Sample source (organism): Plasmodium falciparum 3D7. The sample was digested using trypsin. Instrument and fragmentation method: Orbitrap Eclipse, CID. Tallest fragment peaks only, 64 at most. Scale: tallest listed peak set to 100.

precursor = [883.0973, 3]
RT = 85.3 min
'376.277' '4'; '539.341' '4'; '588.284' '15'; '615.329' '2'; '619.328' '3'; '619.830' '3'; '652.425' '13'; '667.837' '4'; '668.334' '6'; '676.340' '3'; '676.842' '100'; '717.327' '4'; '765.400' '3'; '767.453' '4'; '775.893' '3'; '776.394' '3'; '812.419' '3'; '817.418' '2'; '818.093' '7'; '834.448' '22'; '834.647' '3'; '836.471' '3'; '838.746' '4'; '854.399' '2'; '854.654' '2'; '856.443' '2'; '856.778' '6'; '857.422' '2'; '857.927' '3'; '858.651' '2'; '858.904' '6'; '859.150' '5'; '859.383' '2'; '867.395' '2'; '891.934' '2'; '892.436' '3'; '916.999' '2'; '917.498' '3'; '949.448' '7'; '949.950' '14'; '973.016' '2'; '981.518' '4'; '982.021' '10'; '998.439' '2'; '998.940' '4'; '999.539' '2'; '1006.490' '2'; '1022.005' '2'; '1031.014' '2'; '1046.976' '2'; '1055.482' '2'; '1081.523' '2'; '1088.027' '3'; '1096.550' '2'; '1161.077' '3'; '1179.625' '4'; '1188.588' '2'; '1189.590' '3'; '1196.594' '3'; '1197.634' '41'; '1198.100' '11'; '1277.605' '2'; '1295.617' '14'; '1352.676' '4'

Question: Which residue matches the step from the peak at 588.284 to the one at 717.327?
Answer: Gap: 129.043 | Match: glutamate (E) | Residue mass: 129.043

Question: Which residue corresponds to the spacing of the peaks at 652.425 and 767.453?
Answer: Gap of 115.028 observed, consistent with residue mass 115.027 for aspartate (D).

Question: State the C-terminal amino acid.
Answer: Lysine, symbol K.

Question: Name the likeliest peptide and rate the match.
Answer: [+229.1629]-ENDEYK[+229.1629]DPTYS[+79.9663]DIYK[+229.1629]
Probability correct: 98%
Alternatives: none

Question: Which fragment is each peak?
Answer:
376.277  y1
539.341  y2
588.284  b3
619.328  b6(2+)
619.830  b6(2+)+i
652.425  y3
667.837  b7-18(2+)
668.334  b7-17(2+)
676.842  b7(2+)
717.327  b4
765.400  int DEYK[+229.1629]
767.453  y4
775.893  b9(2+)
776.394  b9(2+)+i
836.471  y5-98
857.422  b10(2+)
857.927  b10(2+)+i
891.934  b11-98(2+)
892.436  b11-98(2+)+i
916.999  y11-98(2+)
917.498  y11-98(2+)+i
949.448  b12-98(2+)
949.950  b12-98(2+)+i
981.518  y12-98(2+)
998.439  b12(2+)
998.940  b12(2+)+i
999.539  y6-98
1088.027  y13(2+)
1197.634  y8-98
1277.605  y8-18
1295.617  y8
1352.676  b7

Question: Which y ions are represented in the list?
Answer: y1, y2, y3, y4, y8 and y13.